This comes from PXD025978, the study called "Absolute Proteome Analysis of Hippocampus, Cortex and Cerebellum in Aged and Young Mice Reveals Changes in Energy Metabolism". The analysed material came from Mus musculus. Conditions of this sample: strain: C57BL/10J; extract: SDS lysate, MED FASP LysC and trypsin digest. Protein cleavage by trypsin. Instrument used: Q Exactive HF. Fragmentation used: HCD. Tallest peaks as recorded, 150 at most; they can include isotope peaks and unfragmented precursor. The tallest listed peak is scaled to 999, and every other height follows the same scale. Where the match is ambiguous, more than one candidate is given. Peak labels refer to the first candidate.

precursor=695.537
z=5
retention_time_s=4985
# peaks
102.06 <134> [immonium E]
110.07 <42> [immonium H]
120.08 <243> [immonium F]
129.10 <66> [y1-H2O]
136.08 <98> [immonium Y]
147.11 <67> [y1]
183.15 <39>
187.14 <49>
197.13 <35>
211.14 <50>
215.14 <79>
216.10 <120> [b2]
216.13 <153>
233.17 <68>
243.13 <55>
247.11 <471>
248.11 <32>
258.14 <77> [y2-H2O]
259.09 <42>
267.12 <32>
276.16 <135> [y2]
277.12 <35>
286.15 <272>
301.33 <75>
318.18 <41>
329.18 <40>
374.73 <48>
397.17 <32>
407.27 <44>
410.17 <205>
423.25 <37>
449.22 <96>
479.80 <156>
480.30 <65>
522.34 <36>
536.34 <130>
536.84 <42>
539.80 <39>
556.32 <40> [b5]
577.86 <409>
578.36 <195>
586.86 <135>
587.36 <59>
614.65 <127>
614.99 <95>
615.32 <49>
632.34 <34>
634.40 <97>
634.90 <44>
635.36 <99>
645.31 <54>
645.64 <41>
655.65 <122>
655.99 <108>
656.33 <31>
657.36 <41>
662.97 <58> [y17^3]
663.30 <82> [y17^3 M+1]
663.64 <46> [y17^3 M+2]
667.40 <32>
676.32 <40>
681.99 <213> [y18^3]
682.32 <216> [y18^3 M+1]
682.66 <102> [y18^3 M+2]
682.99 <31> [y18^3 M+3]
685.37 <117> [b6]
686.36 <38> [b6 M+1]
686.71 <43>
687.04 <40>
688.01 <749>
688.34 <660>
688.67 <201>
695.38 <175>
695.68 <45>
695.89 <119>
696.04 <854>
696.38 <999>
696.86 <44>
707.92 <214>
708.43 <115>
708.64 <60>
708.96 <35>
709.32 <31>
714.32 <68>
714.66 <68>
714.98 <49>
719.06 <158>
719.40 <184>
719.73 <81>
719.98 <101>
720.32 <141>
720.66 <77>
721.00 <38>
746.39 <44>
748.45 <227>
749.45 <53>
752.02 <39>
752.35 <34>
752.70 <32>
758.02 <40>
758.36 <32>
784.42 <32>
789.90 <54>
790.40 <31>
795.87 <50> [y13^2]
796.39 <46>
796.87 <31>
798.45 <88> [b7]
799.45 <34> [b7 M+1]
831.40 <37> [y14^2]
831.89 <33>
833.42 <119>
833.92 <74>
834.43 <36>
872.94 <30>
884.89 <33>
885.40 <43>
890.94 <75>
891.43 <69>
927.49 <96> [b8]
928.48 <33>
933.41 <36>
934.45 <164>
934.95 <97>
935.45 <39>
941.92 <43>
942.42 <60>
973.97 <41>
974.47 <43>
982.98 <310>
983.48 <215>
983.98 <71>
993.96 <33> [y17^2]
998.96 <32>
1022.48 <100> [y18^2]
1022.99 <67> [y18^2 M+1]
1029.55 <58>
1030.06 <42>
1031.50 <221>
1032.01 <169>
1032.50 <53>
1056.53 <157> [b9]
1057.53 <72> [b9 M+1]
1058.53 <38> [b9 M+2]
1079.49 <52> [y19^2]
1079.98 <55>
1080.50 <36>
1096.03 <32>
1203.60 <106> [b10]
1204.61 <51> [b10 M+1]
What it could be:
- TNRLAELEEFINGPNNAHIQQVGDRCYDEK (confidence 90%)
Modifications: none
Chemical formula: C147H229N45O51S
Backbone bonds with an ion: 14 of 29
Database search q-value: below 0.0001
Residues the ladder does not order: T1-N2, R3-A5, P14-N16, H18-D28